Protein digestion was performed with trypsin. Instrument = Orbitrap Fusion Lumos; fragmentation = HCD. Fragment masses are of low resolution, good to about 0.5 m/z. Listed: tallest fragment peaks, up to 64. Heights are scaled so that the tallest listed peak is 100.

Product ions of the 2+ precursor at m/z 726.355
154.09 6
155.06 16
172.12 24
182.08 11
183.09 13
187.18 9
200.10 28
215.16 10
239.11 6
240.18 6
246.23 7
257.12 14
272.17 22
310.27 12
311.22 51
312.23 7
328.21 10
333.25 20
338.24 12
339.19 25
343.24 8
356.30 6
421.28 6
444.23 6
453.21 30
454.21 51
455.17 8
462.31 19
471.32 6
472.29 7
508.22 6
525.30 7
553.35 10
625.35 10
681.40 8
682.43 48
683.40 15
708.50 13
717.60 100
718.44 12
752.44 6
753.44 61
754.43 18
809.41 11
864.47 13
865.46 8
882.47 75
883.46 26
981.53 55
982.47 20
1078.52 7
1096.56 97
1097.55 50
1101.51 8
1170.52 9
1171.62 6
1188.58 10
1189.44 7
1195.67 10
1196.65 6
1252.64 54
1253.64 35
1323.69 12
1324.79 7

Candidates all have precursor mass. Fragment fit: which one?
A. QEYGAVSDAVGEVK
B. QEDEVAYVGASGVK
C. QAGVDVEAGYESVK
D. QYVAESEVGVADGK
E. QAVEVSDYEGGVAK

The answer is C.

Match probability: 99%
Matched peaks: 246.23 -> y2; 333.25 -> y3; 462.31 -> y4; 625.35 -> y5; 682.43 -> y6; 753.44 -> y7; 882.47 -> y8; 981.53 -> y9; 1096.56 -> y10; 1195.67 -> y11; 1252.64 -> y12; 1323.69 -> y13; 200.10 -> b2; 257.12 -> b3; 356.30 -> b4; 471.32 -> b5; 444.23 -> y4-H2O; 864.47 -> y8-H2O; 1078.52 -> y10-H2O; 182.08 -> b2-H2O; 183.09 -> b2-NH3; 239.11 -> b3-H2O; 338.24 -> b4-H2O; 339.19 -> b4-NH3; 453.21 -> b5-H2O; 454.21 -> b5-NH3; 553.35 -> b6-NH3; 681.40 -> b7-H2O; 752.44 -> b8-H2O; 809.41 -> b9-H2O; 1101.51 -> b11-H2O; 1188.58 -> b12-H2O; 172.12 -> a2; 328.21 -> a4; 717.60 -> precursor-H2O 2+; 455.17 -> b5-NH3 isotope; 683.40 -> y6 isotope; 754.43 -> y7 isotope; 883.46 -> y8 isotope; 982.47 -> y9 isotope; 1097.55 -> y10 isotope; 1196.65 -> y11 isotope; 1253.64 -> y12 isotope; 1324.79 -> y13 isotope